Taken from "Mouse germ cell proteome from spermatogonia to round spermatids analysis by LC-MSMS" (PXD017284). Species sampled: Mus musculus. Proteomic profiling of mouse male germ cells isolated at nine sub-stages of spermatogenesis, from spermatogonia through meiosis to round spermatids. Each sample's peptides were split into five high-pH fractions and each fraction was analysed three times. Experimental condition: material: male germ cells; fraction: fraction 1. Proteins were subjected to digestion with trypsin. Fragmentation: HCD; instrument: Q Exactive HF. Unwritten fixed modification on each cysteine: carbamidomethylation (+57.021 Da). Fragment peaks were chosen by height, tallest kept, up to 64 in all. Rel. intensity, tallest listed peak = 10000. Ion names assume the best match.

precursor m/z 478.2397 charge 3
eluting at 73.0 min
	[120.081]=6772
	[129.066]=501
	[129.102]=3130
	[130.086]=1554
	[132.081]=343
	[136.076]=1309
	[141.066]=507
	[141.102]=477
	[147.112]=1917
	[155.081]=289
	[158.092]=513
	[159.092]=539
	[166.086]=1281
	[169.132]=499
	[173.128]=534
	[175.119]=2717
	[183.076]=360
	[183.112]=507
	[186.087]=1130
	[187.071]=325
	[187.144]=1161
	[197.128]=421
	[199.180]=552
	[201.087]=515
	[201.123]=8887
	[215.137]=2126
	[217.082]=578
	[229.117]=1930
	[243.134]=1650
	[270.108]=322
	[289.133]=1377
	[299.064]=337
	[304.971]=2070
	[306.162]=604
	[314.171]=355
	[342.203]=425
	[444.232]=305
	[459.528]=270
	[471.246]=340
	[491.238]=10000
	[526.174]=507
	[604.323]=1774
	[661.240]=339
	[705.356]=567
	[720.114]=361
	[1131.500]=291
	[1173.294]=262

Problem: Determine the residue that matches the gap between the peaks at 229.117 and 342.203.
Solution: A gap of 113.086 fits leucine or isoleucine (L/I), residue mass 113.084.

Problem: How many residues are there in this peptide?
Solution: The peptide has 13 residues.

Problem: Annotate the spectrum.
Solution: 175.119: y1, 306.162: y2, 491.238: y4, 604.323: y5, 229.117: b2, 342.203: b3, 471.246: b4, 158.092: y1-NH3, 289.133: y2-NH3, 201.123: a2, 183.076: int. EA-H2O, 186.087: int. GQ, 187.071: int. AD, 187.144: int. TI-CO, 197.128: int. TI-H2O, 201.087: int. EA, 215.137: int. TI, 217.082: int. DT, 243.134: int. IE, 314.171: int. IEA

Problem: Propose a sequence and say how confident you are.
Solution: DLIEAADTIGQMR - 99%